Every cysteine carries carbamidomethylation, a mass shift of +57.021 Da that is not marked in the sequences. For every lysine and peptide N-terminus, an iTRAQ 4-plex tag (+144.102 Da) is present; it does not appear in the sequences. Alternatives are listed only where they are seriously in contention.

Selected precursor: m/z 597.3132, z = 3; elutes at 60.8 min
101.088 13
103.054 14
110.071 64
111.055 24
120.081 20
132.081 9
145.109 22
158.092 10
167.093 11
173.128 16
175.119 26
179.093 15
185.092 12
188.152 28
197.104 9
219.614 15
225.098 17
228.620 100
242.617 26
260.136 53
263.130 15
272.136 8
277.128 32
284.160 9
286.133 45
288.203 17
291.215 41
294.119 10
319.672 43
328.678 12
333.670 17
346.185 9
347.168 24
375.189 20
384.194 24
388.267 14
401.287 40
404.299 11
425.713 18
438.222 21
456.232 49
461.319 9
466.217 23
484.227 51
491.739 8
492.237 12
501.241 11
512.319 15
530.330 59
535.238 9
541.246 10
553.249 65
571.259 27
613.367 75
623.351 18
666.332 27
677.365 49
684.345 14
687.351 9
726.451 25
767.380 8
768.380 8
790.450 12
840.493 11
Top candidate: DSHSLTTNIM(ox)EILR
Reliability: very high, 99%
Elemental formula: C72[13C]3H128N21[15N]O26S; Monoisotopic mass: 1788.9162 Da; Share of listed intensity explained: 61%; Bonds covered: 11 of 13; Protein match: Fibrinogen alpha chain (FGA, P02671); Location: 101-114
Marked peaks:
175.119	y1+ +R
288.203	y2+ +L
401.287	y3+ +I
530.330	y4+ +E
677.365	y5+ +M(ox)
790.450	y6+ +I
260.136	b1+ +D
347.168	b2+ +S
484.227	b3+ +H
242.617	b3++
571.259	b4+ +S
286.133	b4++
684.345	b5+ +L
158.092	y1-NH3+
512.319	y4-H2O+
613.367	y5-CH4SO+
726.451	y6-CH4SO+
840.493	y7-CH4SO+
466.217	b3-H2O+
553.249	b4-H2O+
277.128	b4-H2O++
666.332	b5-H2O+
333.670	b5-H2O++
767.380	b6-H2O+
384.194	b6-H2O++
491.739	b8-H2O++
456.232	a3+
197.104	SH-CO internal
225.098	SH internal
110.071	Imm-H
145.109	cleaved tag

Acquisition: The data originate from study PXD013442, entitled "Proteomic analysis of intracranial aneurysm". The sample originates from Homo sapiens. Sample details: material: brain vessel tissue; groups in itraq mix: control and three intracranial aneurysm subgroups (pooled). The sample was digested using trypsin. The spectra come from LTQ Orbitrap, and fragmentation was by HCD.